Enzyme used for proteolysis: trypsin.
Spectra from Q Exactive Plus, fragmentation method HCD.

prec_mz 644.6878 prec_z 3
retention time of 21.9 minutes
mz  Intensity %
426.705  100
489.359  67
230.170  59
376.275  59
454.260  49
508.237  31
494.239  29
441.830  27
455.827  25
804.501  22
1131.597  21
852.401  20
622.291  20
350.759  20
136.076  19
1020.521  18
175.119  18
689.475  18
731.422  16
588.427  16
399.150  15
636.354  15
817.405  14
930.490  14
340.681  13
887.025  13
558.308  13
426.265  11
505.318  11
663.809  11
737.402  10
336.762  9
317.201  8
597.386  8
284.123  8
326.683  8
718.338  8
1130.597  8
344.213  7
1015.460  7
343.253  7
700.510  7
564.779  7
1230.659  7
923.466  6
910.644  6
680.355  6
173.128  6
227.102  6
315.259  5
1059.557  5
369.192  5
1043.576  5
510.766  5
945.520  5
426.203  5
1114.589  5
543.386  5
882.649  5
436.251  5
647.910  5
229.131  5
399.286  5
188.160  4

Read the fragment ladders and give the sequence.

Taking the precursor at m/z 644.6878 with its charge of 3+, we get a neutral mass of 1931.042 Da.

Beginning at water plus a proton (19.018), read the y ions from the C-terminus:
y1 376.275: +357.257 = K(+229.16)
y2 489.359: +113.084 = L/I
y3 588.427: +99.068 = V
y4 689.475: +101.048 = T
y5 804.501: +115.026 = D
MH+ - last y ion: 1127.55 = a gap, not read here

b ladder, starting at 1.007 for a proton, read from the N-terminus:
b1 317.201: +316.194 = S with the terminal +229.16
b2 454.260: +137.059 = H
b4 680.355: +226.095 = maybe E + P; order not shown
b6 852.401: +172.046 = maybe D + G; order not shown
b7 1015.460: +163.059 = Y

The complement of y 804.501 lies 113.10 from b 1015.460: L/I

Reading, N- to C-terminus: [TMT6plex]-SH[gap 226.095][gap 172.046]YLDTVLK[TMT6plex] (unresolved stretches are given as masses). Any L could be I.

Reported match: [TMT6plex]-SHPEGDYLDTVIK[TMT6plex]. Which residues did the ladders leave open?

226.095: PE, 226.095 by calculation
172.046: GD, 172.048 by calculation
Its calculated mass is 1931.041 Da, and the precursor gives 1931.042.

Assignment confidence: confident
Matched peaks: 136.08 -> imm(Y), 227.10 -> int PE, 230.17 -> tag ion, 284.12 -> int PEG, 317.20 -> b1+, 340.68 -> b4++, 369.19 -> b5++, 376.28 -> y1+, 399.15 -> int PEGD, 426.27 -> a2+, 426.71 -> b6++, 436.25 -> b2-H2O+, 454.26 -> b2+, 489.36 -> y2+, 508.24 -> b7++, 564.78 -> b8++, 588.43 -> y3+, 622.29 -> b9++, 663.81 -> b10-H2O++, 680.36 -> b4+, 689.48 -> y4+, 804.50 -> y5+, 852.40 -> b6+, 1015.46 -> b7+